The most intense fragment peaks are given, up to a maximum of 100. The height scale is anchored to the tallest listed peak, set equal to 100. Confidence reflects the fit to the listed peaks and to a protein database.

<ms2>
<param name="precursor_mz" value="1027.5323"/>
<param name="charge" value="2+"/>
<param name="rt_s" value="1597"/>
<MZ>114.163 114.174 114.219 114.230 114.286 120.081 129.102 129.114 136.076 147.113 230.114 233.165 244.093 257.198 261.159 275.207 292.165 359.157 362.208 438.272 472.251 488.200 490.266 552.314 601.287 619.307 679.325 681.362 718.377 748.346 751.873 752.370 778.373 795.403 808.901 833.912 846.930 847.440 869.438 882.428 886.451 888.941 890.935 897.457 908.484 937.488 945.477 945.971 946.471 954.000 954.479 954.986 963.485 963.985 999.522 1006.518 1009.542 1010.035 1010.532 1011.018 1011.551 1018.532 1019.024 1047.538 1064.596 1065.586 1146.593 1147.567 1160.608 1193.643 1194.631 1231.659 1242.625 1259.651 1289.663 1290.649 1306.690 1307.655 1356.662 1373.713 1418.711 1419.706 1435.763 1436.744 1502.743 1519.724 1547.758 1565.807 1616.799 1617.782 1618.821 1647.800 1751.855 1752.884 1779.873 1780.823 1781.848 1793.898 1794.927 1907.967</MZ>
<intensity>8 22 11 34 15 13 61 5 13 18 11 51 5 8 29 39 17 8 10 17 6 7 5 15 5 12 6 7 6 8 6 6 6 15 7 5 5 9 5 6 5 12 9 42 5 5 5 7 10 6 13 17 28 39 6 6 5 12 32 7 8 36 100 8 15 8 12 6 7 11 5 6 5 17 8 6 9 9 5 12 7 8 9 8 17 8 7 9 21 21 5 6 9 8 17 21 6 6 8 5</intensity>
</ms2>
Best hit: FITQEEIERINENYKK (prob. 99%)
PTMs: none
Elemental formula: C91H144N24O30
Theoretical neutral mass: 2053.0480 Da
Error: +1.0 ppm
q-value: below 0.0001
Neutral mass: 2053.050 Da
Peak annotations: 120.081 immonium F, 129.102 y1-H2O, 129.114 immonium R, 136.076 immonium Y, 147.113 y1, 230.114 internal TQ, 233.165 a2, 244.093 internal NE, 257.198 y2-H2O, 261.159 b2, 275.207 y2, 292.165 internal YK, 359.157 internal TQE, 362.208 b3, 438.272 y3, 472.251 b4-H2O, 488.200 internal TQEE, 490.266 b4, 552.314 y4, 601.287 b5-H2O, 619.307 b5, 681.362 y5, 718.377 y11++, 748.346 b6, 751.873 b12++, 752.370 b12++ 13C, 778.373 y6-NH3, 795.403 y6, 808.901 b13++, 846.930 y13++, 888.941 y14-NH3++, 897.457 y14++, 908.484 y7, 945.477 b15-H2O++, 945.971 b15-NH3++, 946.471 b15-NH3++ 13C, 954.000 y15++, 954.479 b15++, 954.986 b15++ 13C, 1018.532 prec-H2O++, 1019.024 prec-NH3++, 1047.538 y8-NH3, 1064.596 y8, 1146.593 b9, 1193.643 y9, 1242.625 b10-NH3, 1259.651 b10, 1289.663 y10-NH3, 1306.690 y10, 1356.662 b11-NH3, 1373.713 b11, 1418.711 y11-NH3, 1419.706 y11-NH3 13C, 1435.763 y11, 1502.743 b12, 1547.758 y12-NH3, 1616.799 b13, 1751.855 a14, 1779.873 b14, 1793.898 y14, 1907.967 b15

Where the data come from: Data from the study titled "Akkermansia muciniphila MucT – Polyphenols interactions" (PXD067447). Sampled organism(s): Akkermansia muciniphila ATCC BAA-835. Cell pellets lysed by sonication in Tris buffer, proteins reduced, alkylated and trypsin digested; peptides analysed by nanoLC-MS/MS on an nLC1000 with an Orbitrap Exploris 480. Recorded for this sample: strain: MucT (ATCC BAA-835); material: cells; medium: basal medium; treatment: vehicle control; time: 12 h. The digestion used trypsin. Recorded with HCD fragmentation (instrument: Orbitrap Exploris 480).